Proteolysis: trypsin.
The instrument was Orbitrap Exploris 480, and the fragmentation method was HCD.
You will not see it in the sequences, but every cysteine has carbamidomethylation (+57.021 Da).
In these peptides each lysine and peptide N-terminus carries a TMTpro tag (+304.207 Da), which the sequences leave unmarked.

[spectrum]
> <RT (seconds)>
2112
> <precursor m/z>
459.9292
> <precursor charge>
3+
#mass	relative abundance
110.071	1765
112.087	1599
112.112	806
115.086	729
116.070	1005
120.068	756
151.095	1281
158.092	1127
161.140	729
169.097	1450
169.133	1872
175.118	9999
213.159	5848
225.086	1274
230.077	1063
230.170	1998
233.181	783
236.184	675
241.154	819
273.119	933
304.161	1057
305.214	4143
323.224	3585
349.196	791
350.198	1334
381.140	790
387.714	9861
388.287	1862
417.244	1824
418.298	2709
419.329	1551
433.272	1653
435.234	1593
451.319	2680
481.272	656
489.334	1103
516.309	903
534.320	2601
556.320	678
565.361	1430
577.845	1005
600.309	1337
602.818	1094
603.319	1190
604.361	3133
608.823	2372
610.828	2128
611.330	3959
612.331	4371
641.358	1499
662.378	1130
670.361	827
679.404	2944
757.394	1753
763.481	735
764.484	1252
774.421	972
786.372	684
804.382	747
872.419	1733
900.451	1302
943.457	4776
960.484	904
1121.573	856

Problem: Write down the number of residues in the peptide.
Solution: Residues: 9.

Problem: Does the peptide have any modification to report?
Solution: Nope.

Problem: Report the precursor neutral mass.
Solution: 1376.766 Da, where the mass equals 3 times (m/z − 1.00728).

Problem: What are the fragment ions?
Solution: y_1 +R = 175.118; y_2 +E = 304.161; y_3 +L = 417.244; y_6 +SNR = 774.421; y_6²⁺ = 387.714; y_8 +AD = 960.484; b_1 +I = 418.298; b_2 +A = 489.334; b_3 +D = 604.361; b_6²⁺ +SNR = 481.272; y_1-NH3 = 158.092; y_4-NH3 = 556.320; y_5-NH3 = 670.361; y_6-NH3 = 757.394; y_7-NH3 = 872.419; y_8-NH3 = 943.457; immonium R-NH3 = 112.087; whole tag = 305.214

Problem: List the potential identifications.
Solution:
1. IADSNRLER (near certain)

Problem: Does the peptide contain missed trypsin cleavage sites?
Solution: No cut occurred after R6, so the count is 1.

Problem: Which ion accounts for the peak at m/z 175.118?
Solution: m/z: 175.118 | Ion: y_1 | Description: the last residue (R), charge 1+

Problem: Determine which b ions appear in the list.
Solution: b1, b2, b3 and b6.